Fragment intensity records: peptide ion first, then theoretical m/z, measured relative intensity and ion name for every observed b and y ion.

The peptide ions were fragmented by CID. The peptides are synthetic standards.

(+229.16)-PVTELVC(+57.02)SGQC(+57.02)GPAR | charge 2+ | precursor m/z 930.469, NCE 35
```text
#1 343.209/3 y(3)
#2 400.230/6 y(4)
#3 426.291/33 b(2)
#4 527.339/24 b(3)
#5 546.240/3 y(10)++
#6 560.261/24 y(5)
#7 656.382/79 b(4)
#8 688.320/15 y(6)
#9 717.827/3 y(13)++
#10 745.341/33 y(7)
#11 767.361/6 y(14)++
#12 769.466/85 b(5)
#13 832.373/33 y(8)
#14 868.534/100 b(6)
#15 992.404/91 y(9)
#16 1028.565/27 b(7)
#17 1091.472/73 y(10)
#18 1115.597/15 b(8)
#19 1172.618/6 b(9)
#20 1204.556/91 y(11)
#21 1300.677/21 b(10)
#22 1333.599/39 y(12)
#23 1434.646/67 y(13)
#24 1460.708/6 b(11)
#25 1517.729/12 b(12)
#26 1533.715/18 y(14)
#27 1685.819/21 b(14)
```

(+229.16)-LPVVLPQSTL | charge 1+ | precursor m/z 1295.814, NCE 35
```text
#1 440.307/3 b(2)
#2 539.375/25 b(3)
#3 545.293/20 y(5)
#4 638.444/67 b(4)
#5 658.377/7 y(6)
#6 751.528/100 b(5)
#7 848.581/2 b(6)
#8 953.567/31 y(9)
#9 976.639/11 b(7)
#10 1063.671/14 b(8)
#11 1164.719/17 b(9)
```

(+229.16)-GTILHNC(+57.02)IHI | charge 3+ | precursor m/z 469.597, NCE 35
```text
#1 269.161/11 y(2)
#2 328.663/2 y(5)++
#3 376.237/31 b(5)++
#4 382.245/4 y(3)
#5 388.239/5 b(2)
#6 397.192/32 y(6)++
#7 433.258/22 b(6)++
#8 453.734/15 y(7)++
#9 501.323/27 b(3)
#10 510.276/5 y(8)++
#11 513.274/32 b(7)++
#12 542.276/100 y(4)
#13 560.800/4 y(9)++
#14 569.816/68 b(8)++
#15 614.407/46 b(4)
#16 638.345/67 b(9)++
#17 656.318/35 y(5)
#18 751.466/2 b(5)
#19 793.377/8 y(6)
```

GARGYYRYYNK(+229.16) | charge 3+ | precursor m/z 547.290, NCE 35
```text
#1 285.167/1 b(3)
#2 327.195/4 y(3)++
#3 342.188/1 b(4)
#4 376.276/23 y(1)
#5 408.726/1 y(4)++
#6 412.712/4 b(7)++
#7 486.777/3 y(5)++
#8 490.319/100 y(2)
#9 494.243/29 b(8)++
#10 505.252/5 b(5)
#11 568.309/4 y(6)++
#12 575.775/21 b(9)++
#13 632.797/10 b(10)++
#14 649.840/9 y(7)++
#15 653.382/40 y(3)
#16 668.315/1 b(6)
#17 678.351/16 y(8)++
#18 756.401/5 y(9)++
#19 816.445/2 y(4)
#20 987.480/1 b(8)
```

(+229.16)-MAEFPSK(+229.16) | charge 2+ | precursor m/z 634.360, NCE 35
```text
#1 361.211/26 b(1)
#2 376.276/23 y(1)
#3 432.248/22 b(2)
#4 463.308/8 y(2)
#5 560.361/91 y(3)
#6 561.290/100 b(3)
#7 707.429/60 y(4)
#8 708.359/72 b(4)
#9 805.412/3 b(5)
#10 836.472/19 y(5)
#11 892.444/6 b(6)
#12 907.509/34 y(6)
```

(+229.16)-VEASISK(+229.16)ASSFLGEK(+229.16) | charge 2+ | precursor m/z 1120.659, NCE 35
```text
#1 329.239/5 b(1)
#2 376.276/45 y(1)
#3 458.281/38 b(2)
#4 505.318/8 y(2)
#5 529.318/27 b(3)
#6 534.300/2 y(8)++
#7 562.340/75 y(3)
#8 587.366/7 b(7)++
#9 616.350/44 b(4)
#10 622.884/11 b(8)++
#11 666.400/3 b(9)++
#12 675.424/46 y(4)
#13 709.916/11 b(10)++
#14 712.929/9 y(9)++
#15 729.434/26 b(5)
#16 756.445/15 y(10)++
#17 783.451/16 b(11)++
#18 812.987/16 y(11)++
#19 816.466/16 b(6)
#20 822.492/26 y(5)
#21 839.993/21 b(12)++
#22 856.503/32 y(12)++
#23 868.503/15 b(13)++
#24 892.022/77 y(13)++
#25 909.524/46 y(6)
#26 933.025/46 b(14)++
#27 956.543/60 y(14)++
#28 996.556/88 y(7)
#29 1067.593/100 y(8)
#30 1173.724/54 b(7)
#31 1244.761/71 b(8)
#32 1331.793/25 b(9)
#33 1418.826/28 b(10)
#34 1424.851/32 y(9)
#35 1511.883/91 y(10)
#36 1565.894/34 b(11)
#37 1624.967/15 y(11)
#38 1678.978/63 b(12)
#39 1712.000/25 y(12)
#40 1736.000/12 b(13)
#41 1783.037/42 y(13)
#42 1865.042/65 b(14)
#43 1912.079/26 y(14)
```

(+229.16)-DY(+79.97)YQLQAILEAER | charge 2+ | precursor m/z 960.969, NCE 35
```text
#1 304.162/2 y(2)
#2 345.197/22 b(1)
#3 375.199/38 y(3)
#4 504.241/29 y(4)
#5 588.227/19 b(2)
#6 617.325/69 y(5)
#7 730.409/52 y(6)
#8 751.290/33 b(3)
#9 801.446/94 y(7)
#10 879.349/86 b(4)
#11 929.505/86 y(8)
#12 992.433/70 b(5)
#13 1042.589/60 y(9)
#14 1120.491/94 b(6)
#15 1170.648/38 y(10)
#16 1191.528/78 b(7)
#17 1304.613/100 b(8)
#18 1333.711/35 y(11)
#19 1417.697/45 b(9)
#20 1546.739/50 b(10)
#21 1576.741/37 y(12)
#22 1617.776/10 b(11)
#23 1746.819/34 b(12)
```

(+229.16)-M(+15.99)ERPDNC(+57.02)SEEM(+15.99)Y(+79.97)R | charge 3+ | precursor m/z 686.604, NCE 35
```text
#1 331.678/14 b(3)++
#2 347.617/1 y(4)++
#3 377.206/3 b(1)
#4 418.149/9 y(2)
#5 437.718/100 b(5)++
#6 455.654/2 y(6)++
#7 494.740/17 b(6)++
#8 506.248/9 b(2)
#9 535.670/1 y(7)++
#10 565.184/25 y(3)
#11 574.755/21 b(7)++
#12 592.691/3 y(8)++
#13 650.205/8 y(9)++
#14 662.349/3 b(3)
#15 694.227/7 y(4)
#16 698.731/5 y(10)++
#17 747.314/67 b(10)++
#18 759.402/4 b(4)
#19 776.781/17 y(11)++
#20 820.831/23 b(11)++
#21 823.269/9 y(5)
#22 841.303/2 y(12)++
#23 874.429/7 b(5)
#24 910.301/50 y(6)
#25 942.346/22 b(12)++
#26 988.472/2 b(6)
#27 1070.332/5 y(7)
#28 1184.375/74 y(8)
#29 1299.402/1 y(9)
#30 1396.454/6 y(10)
```

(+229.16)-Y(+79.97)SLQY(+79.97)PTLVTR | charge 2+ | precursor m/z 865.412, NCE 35
```text
#1 276.167/12 y(2)
#2 375.235/17 y(3)
#3 473.200/100 b(1)
#4 488.319/8 y(4)
#5 560.232/10 b(2)
#6 589.367/6 y(5)
#7 629.316/6 y(10)++
#8 673.316/25 b(3)
#9 686.420/65 y(6)
#10 801.375/78 b(4)
#11 929.449/39 y(7)
#12 1044.404/68 b(5)
#13 1057.508/10 y(8)
#14 1141.457/5 b(6)
#15 1170.592/12 y(9)
#16 1242.505/3 b(7)
#17 1257.624/30 y(10)
#18 1355.589/3 b(8)
#19 1454.657/19 b(9)
#20 1555.705/6 b(10)
```

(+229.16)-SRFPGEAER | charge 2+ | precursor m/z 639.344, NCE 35
```text
#1 304.162/1 y(2)
#2 317.202/3 b(1)
#3 329.661/2 y(6)++
#4 359.216/2 b(4)++
#5 375.199/38 y(3)
#6 387.727/1 b(5)++
#7 452.248/12 b(6)++
#8 473.303/17 b(2)
#9 481.246/3 y(8)++
#10 487.766/5 b(7)++
#11 504.241/2 y(4)
#12 552.288/27 b(8)++
#13 561.263/100 y(5)
#14 620.372/9 b(3)
#15 658.315/18 y(6)
#16 774.446/6 b(5)
#17 805.384/24 y(7)
#18 903.489/48 b(6)
#19 961.485/1 y(8)
#20 974.526/7 b(7)
#21 1103.568/66 b(8)
```

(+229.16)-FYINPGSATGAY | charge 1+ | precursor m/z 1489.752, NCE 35
```text
#1 540.302/23 b(2)
#2 653.386/36 b(3)
#3 723.331/24 y(8)
#4 767.429/100 b(4)
#5 837.374/7 y(9)
#6 864.482/6 b(5)
#7 921.503/13 b(6)
#8 1008.535/26 b(7)
#9 1079.572/35 b(8)
#10 1113.521/2 y(11)
#11 1180.620/39 b(9)
#12 1237.641/27 b(10)
#13 1308.679/85 b(11)
```